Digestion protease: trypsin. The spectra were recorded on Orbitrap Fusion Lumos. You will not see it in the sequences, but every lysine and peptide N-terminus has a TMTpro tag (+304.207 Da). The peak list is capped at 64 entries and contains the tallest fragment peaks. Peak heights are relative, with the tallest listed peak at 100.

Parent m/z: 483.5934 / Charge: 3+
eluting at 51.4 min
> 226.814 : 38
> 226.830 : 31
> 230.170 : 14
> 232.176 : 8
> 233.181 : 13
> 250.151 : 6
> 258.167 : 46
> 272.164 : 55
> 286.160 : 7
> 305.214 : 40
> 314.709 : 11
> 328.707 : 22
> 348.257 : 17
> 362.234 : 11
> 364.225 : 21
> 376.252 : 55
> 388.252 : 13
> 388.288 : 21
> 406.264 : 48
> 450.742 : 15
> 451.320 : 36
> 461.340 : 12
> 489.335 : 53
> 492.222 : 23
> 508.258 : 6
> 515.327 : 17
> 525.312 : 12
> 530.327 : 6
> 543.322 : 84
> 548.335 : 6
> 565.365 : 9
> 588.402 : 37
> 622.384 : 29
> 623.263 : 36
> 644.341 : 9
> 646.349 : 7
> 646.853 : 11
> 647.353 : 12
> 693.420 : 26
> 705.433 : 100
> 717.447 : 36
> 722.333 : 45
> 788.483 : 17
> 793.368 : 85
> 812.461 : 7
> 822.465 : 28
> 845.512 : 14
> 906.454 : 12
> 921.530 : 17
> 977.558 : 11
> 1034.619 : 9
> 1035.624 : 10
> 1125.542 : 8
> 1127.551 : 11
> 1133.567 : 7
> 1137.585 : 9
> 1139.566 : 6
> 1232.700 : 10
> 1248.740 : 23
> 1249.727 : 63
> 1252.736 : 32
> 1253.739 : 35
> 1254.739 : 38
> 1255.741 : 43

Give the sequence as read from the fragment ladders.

Precursor m/z = 483.5934, charge = 3+, neutral mass = 1447.758 Da.

For the y series, read from the C-terminus and start from water plus a proton (19.018):
y? 492.222: +473.204 = a gap, not read here
y? 623.263: +131.041 = M
y? 722.333: +99.070 = V
y? 793.368: +71.035 = A
y? 906.454: +113.086 = L/I
Delta mass, final y ion to intact peptide (MH+): 542.31 = tentatively H + T, after taking off the terminal +304.21, order unknown

With a proton (1.007) as the starting point, the b ladder from the N-terminus reads:
b1 406.264: +405.257 = T with the terminal +304.21
b2 543.322: +137.058 = H

Putting the steps together: THLAVM(473.204 Da). This is not a full sequence. Mass does not tell L from I, so L stands for either.

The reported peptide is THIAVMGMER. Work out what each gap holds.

The gap of 473.204 is GMER, calculated 473.206.
The peptide's calculated mass is 1447.760 Da.

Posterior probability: 99%
What each peak is:
  272.164 b2(2+)
  305.214 tag ion
  328.707 b3(2+)
  364.225 b4(2+)
  406.264 b1
  492.222 y4
  515.327 a2
  525.312 b2-H2O
  543.322 b2
  623.263 y5
  722.333 y6
  793.368 y7
  906.454 y8